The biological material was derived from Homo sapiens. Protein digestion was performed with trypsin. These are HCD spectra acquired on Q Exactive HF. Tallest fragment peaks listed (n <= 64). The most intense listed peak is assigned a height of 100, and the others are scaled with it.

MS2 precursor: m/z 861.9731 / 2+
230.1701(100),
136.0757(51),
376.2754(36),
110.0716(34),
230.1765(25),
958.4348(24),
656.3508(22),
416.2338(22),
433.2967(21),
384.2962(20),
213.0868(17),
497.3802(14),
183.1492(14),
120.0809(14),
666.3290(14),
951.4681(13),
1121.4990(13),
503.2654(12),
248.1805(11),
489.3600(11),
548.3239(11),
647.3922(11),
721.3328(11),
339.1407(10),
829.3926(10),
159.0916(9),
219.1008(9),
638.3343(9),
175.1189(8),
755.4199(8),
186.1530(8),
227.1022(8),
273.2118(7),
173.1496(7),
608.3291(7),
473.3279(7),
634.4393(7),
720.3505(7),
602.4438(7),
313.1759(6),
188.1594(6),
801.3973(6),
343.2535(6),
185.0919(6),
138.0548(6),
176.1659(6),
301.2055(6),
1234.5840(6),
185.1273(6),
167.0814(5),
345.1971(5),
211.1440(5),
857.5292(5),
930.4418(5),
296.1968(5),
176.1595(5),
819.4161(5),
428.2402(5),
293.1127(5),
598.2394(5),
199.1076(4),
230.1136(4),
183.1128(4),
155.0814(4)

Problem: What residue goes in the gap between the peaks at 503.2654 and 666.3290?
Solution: Spacing 163.0636 -> tyrosine (Y), residue mass 163.0633.

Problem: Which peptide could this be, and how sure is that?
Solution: {"(tmt)-ADSYYEYLLK(tmt)": "99%"}

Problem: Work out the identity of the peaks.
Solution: 136.08 imm Y; 230.17 tag ion; 273.21 a1; 301.21 b1; 376.28 y1; 416.23 b2; 489.36 y2; 503.27 b3; 602.44 y3; 638.33 a4; 666.33 b4; 801.40 a5; 829.39 b5; 930.44 a6; 958.43 b6; 1121.50 b7; 1234.58 b8

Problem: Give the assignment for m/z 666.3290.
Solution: Peak m/z 666.3290 -> b4: the first 4 residues (ADSY), charge 1+.

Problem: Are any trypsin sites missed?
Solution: Missed sites: 0.